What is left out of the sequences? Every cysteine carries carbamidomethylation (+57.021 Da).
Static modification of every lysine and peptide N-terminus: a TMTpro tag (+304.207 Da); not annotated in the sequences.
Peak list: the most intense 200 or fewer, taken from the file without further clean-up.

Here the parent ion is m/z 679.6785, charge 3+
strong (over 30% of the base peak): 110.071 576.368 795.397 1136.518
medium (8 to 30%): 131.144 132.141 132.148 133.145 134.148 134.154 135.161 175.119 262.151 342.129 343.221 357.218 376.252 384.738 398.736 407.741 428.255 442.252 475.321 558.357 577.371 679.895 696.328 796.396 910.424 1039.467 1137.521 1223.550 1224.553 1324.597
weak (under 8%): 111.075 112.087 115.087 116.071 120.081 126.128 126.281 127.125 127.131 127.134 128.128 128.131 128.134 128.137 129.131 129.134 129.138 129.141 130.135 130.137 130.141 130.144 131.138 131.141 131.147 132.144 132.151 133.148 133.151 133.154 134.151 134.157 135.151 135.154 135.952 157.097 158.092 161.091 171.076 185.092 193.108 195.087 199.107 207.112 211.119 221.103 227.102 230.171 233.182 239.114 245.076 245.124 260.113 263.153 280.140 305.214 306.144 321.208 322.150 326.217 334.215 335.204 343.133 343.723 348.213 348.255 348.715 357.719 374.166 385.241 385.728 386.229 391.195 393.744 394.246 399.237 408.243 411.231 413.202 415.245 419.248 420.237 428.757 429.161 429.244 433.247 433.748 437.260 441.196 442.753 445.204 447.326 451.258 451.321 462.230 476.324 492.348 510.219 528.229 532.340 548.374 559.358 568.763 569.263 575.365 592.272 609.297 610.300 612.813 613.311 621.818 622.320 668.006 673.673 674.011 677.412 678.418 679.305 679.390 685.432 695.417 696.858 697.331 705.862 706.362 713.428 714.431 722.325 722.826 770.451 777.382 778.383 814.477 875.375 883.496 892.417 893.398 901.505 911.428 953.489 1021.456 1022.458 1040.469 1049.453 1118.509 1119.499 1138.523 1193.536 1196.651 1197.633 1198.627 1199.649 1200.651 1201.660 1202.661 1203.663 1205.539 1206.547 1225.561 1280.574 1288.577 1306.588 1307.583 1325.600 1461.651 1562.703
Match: AVTHTSPEDVSFAESR
ID confidence: 99%
Modifications: only the fixed ones
Molecular formula: C81[13C]7H138N22[15N]2O31
Explained intensity: 86%
Bond coverage: 15 of 15
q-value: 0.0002
Organism: Homo sapiens
Measured neutral mass: 2036.014 Da
Stretches of unproven order: none
Explained peaks: 110.071 [immonium H], 111.075 [immonium H 13C], 112.087 [immonium R-NH3], 120.081 [immonium F], 126.128 [reporter ion], 127.125 [reporter ion], 127.131 [reporter ion], 127.134 [reporter ion], 128.128 [reporter ion], 128.131 [reporter ion], 128.134 [reporter ion], 128.137 [reporter ion], 129.131 [reporter ion], 129.134 [reporter ion], 129.138 [reporter ion], 129.141 [reporter ion], 130.135 [reporter ion], 130.137 [reporter ion], 130.141 [reporter ion], 130.144 [reporter ion], 131.138 [reporter ion], 131.141 [reporter ion], 131.144 [reporter ion], 131.147 [reporter ion], 132.141 [reporter ion], 132.144 [reporter ion], 132.148 [reporter ion], 132.151 [reporter ion], 133.145 [reporter ion], 133.148 [reporter ion], 133.151 [reporter ion], 133.154 [reporter ion], 134.148 [reporter ion], 134.151 [reporter ion], 134.154 [reporter ion], 134.157 [reporter ion], 135.151 [reporter ion], 135.154 [reporter ion], 135.161 [reporter ion], 157.097 [internal SP-CO], 158.092 [y1-NH3+], 175.119 [y1+], 185.092 [internal SP], 199.107 [internal PE-CO], 211.119 [internal TH-CO], 221.103 [internal TH-H2O], 227.102 [internal PE], 239.114 [internal TH], 245.076 [internal ED], 245.124 [y2-NH3+], 262.151 [y2+], 263.153 [y2+ 13C], 305.214 [whole tag], 306.144 [internal SFA], 342.129 [internal PED], 343.133 [internal PED 13C], 348.213 [b4-H2O++], 348.255 [a1+], 348.715 [b4-H2O++ 13C], 357.218 [b4++], 357.719 [b4++ 13C], 374.166 [y3-NH3+], 376.252 [b1+], 391.195 [y3+], 398.736 [b5-H2O++], 399.237 [b5-H2O++ 13C], 407.741 [b5++], 408.243 [b5++ 13C], 429.161 [internal SPED], 441.196 [internal PEDV], 442.252 [b6-H2O++], 442.753 [b6-H2O++ 13C], 445.204 [y4-NH3+], 447.326 [a2+], 451.258 [b6++], 462.230 [y4+], 475.321 [b2+], 476.324 [b2+ 13C], 528.229 [internal PEDVS], 548.374 [a3+], 558.357 [b3-H2O+], 559.358 [b3-H2O+ 13C], 568.763 [y10++], 569.263 [y10++ 13C], 576.368 [b3+], 577.371 [b3+ 13C], 592.272 [y5-NH3+], 609.297 [y5+], 610.300 [y5+ 13C], 612.813 [b9-H2O++], 613.311 [b9-H2O++ 13C], 621.818 [b9++], 622.320 [b9++ 13C], 673.673 [precursor-H2O+++], 674.011 [precursor-H2O+++ 13C], 685.432 [a4+], 695.417 [b4-H2O+], 696.328 [y6+], 697.331 [y6+ 13C], 705.862 [b11-H2O++], 706.362 [b11-H2O++ 13C], 713.428 [b4+], 714.431 [b4+ 13C], 722.325 [y13-H2O++], 722.826 [y13-H2O++ 13C], 777.382 [y7-H2O+], 778.383 [y7-H2O+ 13C], 795.397 [y7+], 796.396 [y7+ 13C], 814.477 [b5+], 883.496 [b6-H2O+], 892.417 [y8-H2O+], 893.398 [y8-NH3+], 901.505 [b6+], 910.424 [y8+], 911.428 [y8+ 13C], 1021.456 [y9-H2O+], 1022.458 [y9-H2O+ 13C], 1039.467 [y9+], 1040.469 [y9+ 13C], 1118.509 [y10-H2O+], 1119.499 [y10-NH3+], 1136.518 [y10+], 1137.521 [y10+ 13C], 1138.523 [y10+ 13C2], 1205.539 [y11-H2O+], 1206.547 [y11-H2O+ 13C], 1223.550 [y11+], 1224.553 [y11+ 13C], 1225.561 [y11+ 13C2], 1306.588 [y12-H2O+], 1307.583 [y12-H2O+ 13C], 1324.597 [y12+], 1325.600 [y12+ 13C], 1461.651 [y13+], 1562.703 [y14+]

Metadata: Sample source (organism): Homo sapiens. The sample: material: cells. Peptides were generated by digestion with trypsin. Fragmentation type: HCD.